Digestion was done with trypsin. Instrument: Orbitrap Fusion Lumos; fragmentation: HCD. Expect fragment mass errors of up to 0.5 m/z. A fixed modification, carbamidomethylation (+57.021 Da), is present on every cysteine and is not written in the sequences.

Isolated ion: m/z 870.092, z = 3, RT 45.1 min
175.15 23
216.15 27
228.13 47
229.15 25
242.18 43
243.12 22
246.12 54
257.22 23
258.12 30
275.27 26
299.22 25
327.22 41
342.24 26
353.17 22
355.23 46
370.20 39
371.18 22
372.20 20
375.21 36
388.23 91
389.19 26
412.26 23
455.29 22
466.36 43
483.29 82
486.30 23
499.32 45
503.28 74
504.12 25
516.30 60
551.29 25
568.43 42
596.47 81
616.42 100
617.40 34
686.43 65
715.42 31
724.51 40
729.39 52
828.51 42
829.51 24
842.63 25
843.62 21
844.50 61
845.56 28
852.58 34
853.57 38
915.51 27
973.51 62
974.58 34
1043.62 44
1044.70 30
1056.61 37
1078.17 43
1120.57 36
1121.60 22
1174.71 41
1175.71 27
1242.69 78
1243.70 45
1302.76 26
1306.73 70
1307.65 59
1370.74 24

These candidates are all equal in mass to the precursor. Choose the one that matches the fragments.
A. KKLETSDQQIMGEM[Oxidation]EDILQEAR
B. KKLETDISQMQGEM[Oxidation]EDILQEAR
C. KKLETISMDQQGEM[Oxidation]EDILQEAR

The peptide is KKLETDISQMQGEM[Oxidation]EDILQEAR (B). Per candidate, the matched b and y ions number 14 for A, 19 for B and 16 for C.

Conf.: 0.98
Peak identities: y1 = 175.15; y2-H2O = 228.13; y2 = 246.12; b2 = 257.22; a3 = 342.24; b3 = 370.20; y3 = 375.21; y4-NH3 = 486.30; b4 = 499.32; y4 = 503.28; y4 M+1 = 504.12; y5 = 616.42; y5 M+1 = 617.40; b6 = 715.42; y6 = 729.39; b7 = 828.51; b7 M+1 = 829.51; y7 = 844.50; y7 M+1 = 845.56; b8 = 915.51; y8 = 973.51; y8 M+1 = 974.58; b9 = 1043.62; b9 M+1 = 1044.70; y9 = 1120.57; y9 M+1 = 1121.60; b10 = 1174.71; b10 M+1 = 1175.71; b11 = 1302.76; y11 = 1306.73; y11 M+1 = 1307.65